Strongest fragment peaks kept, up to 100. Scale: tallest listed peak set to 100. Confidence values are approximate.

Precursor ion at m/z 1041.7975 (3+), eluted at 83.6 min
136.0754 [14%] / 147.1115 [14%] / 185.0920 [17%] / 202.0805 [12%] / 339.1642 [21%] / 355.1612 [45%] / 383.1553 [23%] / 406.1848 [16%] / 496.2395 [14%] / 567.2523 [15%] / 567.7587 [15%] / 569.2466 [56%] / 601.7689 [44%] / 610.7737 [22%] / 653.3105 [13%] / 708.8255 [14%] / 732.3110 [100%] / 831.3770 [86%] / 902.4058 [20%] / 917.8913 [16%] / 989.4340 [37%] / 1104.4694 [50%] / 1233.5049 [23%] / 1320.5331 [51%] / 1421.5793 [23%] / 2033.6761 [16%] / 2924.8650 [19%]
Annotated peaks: 732.3110 is y5, 831.3770 is y6, 569.2466 is y4, 1320.5331 is y11, 1104.4694 is y9, 989.4340 is y8, 1421.5793 is y12, 1233.5049 is y10, 902.4058 is y7, 406.1848 is y3, 136.0754 is imm. Y, 202.0805 is int NS
Ranking: {"TVDNSSSTAYM[Oxidation]ELSSLTSEDSAVYYC[Carbamidomethyl]AR": "probable"}
Elemental formula: C129H199N33O53S2
Mass error: +12.0 ppm
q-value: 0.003
Residues whose order the peaks leave open: T1-L16, C26-R28

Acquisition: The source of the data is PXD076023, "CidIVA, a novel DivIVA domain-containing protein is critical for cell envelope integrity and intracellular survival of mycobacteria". Conditions of this sample: organism: Mycobacterium smegmatis; material: cell lysate immunoprecipitate; treatment: anti-FLAG pull-down; time: 12 h growth. The protease used was trypsin. MS instrument: orbitrap | fragmentation: HCD.